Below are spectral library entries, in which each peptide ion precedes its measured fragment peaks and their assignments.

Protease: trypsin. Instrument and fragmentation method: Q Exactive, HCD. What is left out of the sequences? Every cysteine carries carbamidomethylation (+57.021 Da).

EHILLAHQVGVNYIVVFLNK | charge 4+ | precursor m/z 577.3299
171.149 20 internal VV-28
175.119 6
187.107 21
199.144 27 internal VV
199.181 7
219.149 17
221.103 18
226.118 16
228.134 7 internal QV
233.164 22
239.113 8 a2
244.128 27 y2-17
247.144 18 b4^2+
249.098 47 b2-18
250.082 6
250.118 7
261.155 87 y2
267.108 73 b2
271.139 6 internal GVN
299.061 38
304.284 16
337.162 8 internal AHQ
346.212 29 internal VVF
355.069 15
359.029 6
362.182 20 b3-18
374.239 41 y3
380.192 63 b3
415.036 10
443.154 24
459.297 6 internal IVVF
462.755 8 b8-18^2+
471.760 30 b8^2+
475.266 20 b4-18
493.277 19 b4
521.307 78 y4
540.801 25 b10-18^2+
543.169 9
549.805 51 b10^2+
564.320 7
585.343 8
585.846 8
588.351 6 b5-18
590.833 7
599.340 41 b11^2+
607.363 6
620.376 76 y5
647.355 23 b12-18^2+
656.361 81 b12^2+
677.400 9 b6
705.376 25
706.366 8
719.444 100 y6
737.891 35 b13^2+
819.447 6
832.523 17 y7
932.529 10
1023.564 6
1042.587 7
1045.614 7
1099.608 8
1311.709 10 b12
1537.180 6
2008.396 6
Chance of being right: 99%